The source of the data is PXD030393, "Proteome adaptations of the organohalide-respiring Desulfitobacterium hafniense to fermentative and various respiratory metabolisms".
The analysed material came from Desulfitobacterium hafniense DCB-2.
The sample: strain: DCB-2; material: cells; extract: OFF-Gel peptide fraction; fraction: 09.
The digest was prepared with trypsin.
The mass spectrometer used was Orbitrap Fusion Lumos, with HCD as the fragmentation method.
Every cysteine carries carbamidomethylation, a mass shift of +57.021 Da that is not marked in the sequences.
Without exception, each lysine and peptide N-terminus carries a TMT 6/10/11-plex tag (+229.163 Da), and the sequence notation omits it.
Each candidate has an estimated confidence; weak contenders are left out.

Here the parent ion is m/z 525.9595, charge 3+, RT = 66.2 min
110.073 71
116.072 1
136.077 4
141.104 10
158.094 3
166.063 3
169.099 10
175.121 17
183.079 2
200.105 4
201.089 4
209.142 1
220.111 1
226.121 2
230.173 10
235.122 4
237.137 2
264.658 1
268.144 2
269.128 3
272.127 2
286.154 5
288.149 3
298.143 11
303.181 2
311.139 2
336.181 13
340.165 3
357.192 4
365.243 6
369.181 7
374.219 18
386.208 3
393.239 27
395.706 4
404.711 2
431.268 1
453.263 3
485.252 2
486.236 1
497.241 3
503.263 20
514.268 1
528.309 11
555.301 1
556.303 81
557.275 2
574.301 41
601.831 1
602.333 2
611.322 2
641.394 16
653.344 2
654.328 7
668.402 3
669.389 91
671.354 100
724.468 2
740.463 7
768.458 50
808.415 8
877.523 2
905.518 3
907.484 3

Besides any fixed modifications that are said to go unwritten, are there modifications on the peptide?
No modification to report.

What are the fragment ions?
110.073 (Imm-H) | 136.077 (Imm-Y) | 141.104 (int PA-CO) | 158.094 (y1-NH3) | 169.099 (int PA) | 175.121 (y1) | 183.079 (int AE-H2O) | 200.105 (int AQ) | 201.089 (int AE) | 209.142 (int VH-CO) | 230.173 (tag ion) | 235.122 (int HP) | 237.137 (int VH) | 272.127 (int AEA) | 286.154 (y2-NH3) | 298.143 (int PAE) | 303.181 (y2) | 336.181 (y6^2+) | 357.192 (y3-NH3) | 365.243 (a1) | 369.181 (int PAEA) | 374.219 (y3) | 393.239 (b1) | 395.706 (y7-H2O^2+) | 404.711 (y7^2+) | 453.263 (b5^2+) | 485.252 (y4-H2O) | 486.236 (y4-NH3) | 497.241 (int PAEAQ) | 503.263 (y4) | 528.309 (a2) | 556.303 (b2) | 557.275 (y5-NH3) | 574.301 (y5) | 601.831 (b8^2+) | 602.333 (b8^2+ iso1) | 641.394 (a3) | 653.344 (y6-H2O) | 654.328 (y6-NH3) | 669.389 (b3) | 671.354 (y6) | 740.463 (a4) | 768.458 (b4) | 808.415 (y7) | 877.523 (a5) | 905.518 (b5) | 907.484 (y8)

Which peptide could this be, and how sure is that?
YYIVHPAEAQR, 99%

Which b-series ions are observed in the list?
b1, b2, b3, b4, b5 and b8.